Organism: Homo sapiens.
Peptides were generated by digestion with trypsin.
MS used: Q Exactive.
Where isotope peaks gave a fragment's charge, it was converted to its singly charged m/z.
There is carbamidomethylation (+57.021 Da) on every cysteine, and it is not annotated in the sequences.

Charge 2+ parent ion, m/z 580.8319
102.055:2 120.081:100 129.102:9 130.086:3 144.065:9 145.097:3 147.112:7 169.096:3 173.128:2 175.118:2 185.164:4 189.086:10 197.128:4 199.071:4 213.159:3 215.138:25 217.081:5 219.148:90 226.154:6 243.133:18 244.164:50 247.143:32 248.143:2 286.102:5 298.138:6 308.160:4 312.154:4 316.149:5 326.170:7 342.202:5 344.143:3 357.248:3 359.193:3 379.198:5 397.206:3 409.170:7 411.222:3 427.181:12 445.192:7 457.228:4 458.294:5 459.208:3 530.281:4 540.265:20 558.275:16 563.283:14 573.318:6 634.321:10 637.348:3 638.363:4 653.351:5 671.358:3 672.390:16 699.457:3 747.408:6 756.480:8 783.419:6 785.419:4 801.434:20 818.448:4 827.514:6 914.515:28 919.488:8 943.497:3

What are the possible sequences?
FVIEVDTIPK
Est. probability: 0.99

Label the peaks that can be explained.
immonium F at 120.081 | a2 at 219.148 | y2 at 244.164 | b2 at 247.143 | y8 at 914.515 | int TI at 215.138 | y7 at 801.434 | int IE at 243.133 | y6 at 672.390 | int DT-CO at 189.086 | y1-H2O at 129.102 | y1 at 147.112 | int EVDT at 445.192 | y5 at 573.318 | int VDT-H2O at 298.138 | y2-H2O at 226.154 | y7-H2O at 783.419 | int DT at 217.081 | int VIE at 342.202 | y4 at 458.294 | int VDT at 316.149 | int IEVD at 457.228 | int DT-H2O at 199.071 | int TI-H2O at 197.128 | int VI-CO at 185.164 | y3 at 357.248 | y1-NH3 at 130.086 | int EVD at 344.143 | int VI at 213.159 | immonium E at 102.055

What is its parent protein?
Sterile alpha motif domain-containing protein 9-like (SAMD9L, Q8IVG5), residues 303 to 312.